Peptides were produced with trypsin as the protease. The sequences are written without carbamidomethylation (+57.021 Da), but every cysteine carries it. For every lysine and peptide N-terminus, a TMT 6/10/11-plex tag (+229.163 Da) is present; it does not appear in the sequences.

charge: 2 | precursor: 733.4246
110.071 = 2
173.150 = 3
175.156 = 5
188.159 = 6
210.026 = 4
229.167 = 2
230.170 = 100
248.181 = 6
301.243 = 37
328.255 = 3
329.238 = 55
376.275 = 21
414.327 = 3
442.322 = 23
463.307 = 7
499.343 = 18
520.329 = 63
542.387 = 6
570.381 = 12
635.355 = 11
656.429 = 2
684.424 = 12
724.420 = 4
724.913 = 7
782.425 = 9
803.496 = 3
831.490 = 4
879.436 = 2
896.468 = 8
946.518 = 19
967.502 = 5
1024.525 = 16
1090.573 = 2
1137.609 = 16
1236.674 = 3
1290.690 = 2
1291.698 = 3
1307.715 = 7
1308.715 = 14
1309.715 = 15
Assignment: VLGANFDGSK
Probability correct: 99%
Could also be: none close
Formula: C60[13C]8H110N14[15N]2O19; Error: +0.3 ppm; Explained intensity: 86%; Bond coverage: 9 of 9; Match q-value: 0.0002; Neutral mass: 1464.835 Da
Assigned peaks: 376.275 = y1 | 463.307 = y2 | 520.329 = y3 | 635.355 = y4 | 782.425 = y5 | 896.468 = y6 | 967.502 = y7 | 1024.525 = y8 | 1137.609 = y9 | 329.238 = b1 | 442.322 = b2 | 499.343 = b3 | 570.381 = b4 | 684.424 = b5 | 831.490 = b6 | 946.518 = b7 | 1090.573 = b9 | 879.436 = y6-NH3 | 301.243 = a1 | 414.327 = a2 | 542.387 = a4 | 656.429 = a5 | 803.496 = a6 | 724.420 = precursor-H2O 2+ | 724.913 = precursor-NH3 2+ | 230.170 = whole tag